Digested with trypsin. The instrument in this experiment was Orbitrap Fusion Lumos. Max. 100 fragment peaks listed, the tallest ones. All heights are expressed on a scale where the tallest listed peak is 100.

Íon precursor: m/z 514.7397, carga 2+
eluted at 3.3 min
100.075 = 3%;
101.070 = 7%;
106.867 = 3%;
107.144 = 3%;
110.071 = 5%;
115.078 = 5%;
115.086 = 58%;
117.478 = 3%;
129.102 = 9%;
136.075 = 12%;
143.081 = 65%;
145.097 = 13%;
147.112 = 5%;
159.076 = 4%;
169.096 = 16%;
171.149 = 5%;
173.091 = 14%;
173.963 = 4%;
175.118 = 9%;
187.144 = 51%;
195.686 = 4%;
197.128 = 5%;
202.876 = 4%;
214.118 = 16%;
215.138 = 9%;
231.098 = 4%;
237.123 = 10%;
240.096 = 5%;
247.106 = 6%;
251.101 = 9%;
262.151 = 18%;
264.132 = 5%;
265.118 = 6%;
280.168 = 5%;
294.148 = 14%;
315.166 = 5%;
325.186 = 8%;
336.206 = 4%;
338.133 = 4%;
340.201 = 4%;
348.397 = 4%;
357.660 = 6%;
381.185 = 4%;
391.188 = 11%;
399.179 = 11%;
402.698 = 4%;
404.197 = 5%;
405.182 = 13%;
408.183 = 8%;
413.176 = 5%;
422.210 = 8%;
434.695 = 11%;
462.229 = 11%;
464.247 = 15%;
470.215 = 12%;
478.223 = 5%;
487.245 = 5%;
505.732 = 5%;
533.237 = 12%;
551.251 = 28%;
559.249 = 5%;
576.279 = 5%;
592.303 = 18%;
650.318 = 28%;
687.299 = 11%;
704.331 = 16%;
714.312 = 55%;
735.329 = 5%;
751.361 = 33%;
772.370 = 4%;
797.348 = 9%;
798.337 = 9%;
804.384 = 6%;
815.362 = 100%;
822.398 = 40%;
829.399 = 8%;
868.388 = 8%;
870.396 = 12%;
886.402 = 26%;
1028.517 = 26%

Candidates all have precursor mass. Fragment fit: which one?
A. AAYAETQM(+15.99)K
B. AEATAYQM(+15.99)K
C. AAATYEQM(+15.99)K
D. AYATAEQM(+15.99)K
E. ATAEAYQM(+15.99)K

AAATYEQM(+15.99)K, option C. Count of matched b and y ions: 6 for A, 4 for B, 14 for C, 6 for D and 5 for E.

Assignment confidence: high
Ions assigned: 101.070 [Imm-Q], 115.086 [a2], 129.102 [y1-H2O], 136.075 [Imm-Y], 143.081 [b2], 145.097 [internal AT-CO], 147.112 [y1], 173.091 [internal AT], 214.118 [b3], 237.123 [internal TY-CO], 247.106 [internal TY-H2O], 265.118 [internal TY], 294.148 [y2], 315.166 [b4], 357.660 [y5^2+], 399.179 [y6-H2O^2+], 404.197 [y3-H2O], 405.182 [y3-NH3], 408.183 [y6^2+], 422.210 [y3], 434.695 [y7-H2O^2+], 470.215 [y8-H2O^2+], 478.223 [b5], 505.732 [precursor-H2O^2+], 533.237 [y4-H2O], 551.251 [y4], 650.318 [y5-CH4SO], 714.312 [y5], 735.329 [b7], 751.361 [y6-CH4SO], 797.348 [y6-H2O], 798.337 [y6-NH3], 815.362 [y6], 822.398 [y7-CH4SO], 868.388 [y7-H2O], 886.402 [y7]